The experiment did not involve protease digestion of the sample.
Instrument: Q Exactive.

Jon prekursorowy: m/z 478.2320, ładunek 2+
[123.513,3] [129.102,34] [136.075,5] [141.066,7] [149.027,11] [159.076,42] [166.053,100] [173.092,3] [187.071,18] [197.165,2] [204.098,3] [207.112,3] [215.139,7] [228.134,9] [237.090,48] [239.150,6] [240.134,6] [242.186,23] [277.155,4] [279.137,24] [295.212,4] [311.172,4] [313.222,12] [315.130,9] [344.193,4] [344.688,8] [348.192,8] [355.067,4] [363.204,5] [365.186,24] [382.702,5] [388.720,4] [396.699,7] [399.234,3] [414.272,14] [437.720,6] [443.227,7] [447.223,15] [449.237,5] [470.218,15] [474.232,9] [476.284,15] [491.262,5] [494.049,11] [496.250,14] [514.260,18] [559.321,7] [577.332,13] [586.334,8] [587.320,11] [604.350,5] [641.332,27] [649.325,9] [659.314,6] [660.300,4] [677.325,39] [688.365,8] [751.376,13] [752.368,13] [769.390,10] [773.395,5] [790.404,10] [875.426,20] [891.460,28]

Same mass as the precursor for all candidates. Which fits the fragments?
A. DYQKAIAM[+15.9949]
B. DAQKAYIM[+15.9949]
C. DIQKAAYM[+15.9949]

B fits best. For the b and y ions, the match counts are 3 for A, 10 for B and 2 for C.

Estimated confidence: very strong
Marked peaks: 166.05: y1; 159.08: a2; 677.33: b6; 641.33: y5; 279.14: y2; 187.07: b2; 514.26: b5; 476.28: int. KAYI; 496.25: b5-H2O; 752.37: y6-NH3; 577.33: y5-CH4SO; 790.40: b7; 769.39: y6; 315.13: b3; 348.19: int. AYI; 443.23: b4; 215.14: y2-CH4SO; 659.31: b6-H2O; 491.26: int. QKAY; 449.24: y4-CH4SO; 136.08: immonium Y; 363.20: int. KAY; 277.16: int. YI; 660.30: b6-NH3; 399.23: int. AQKA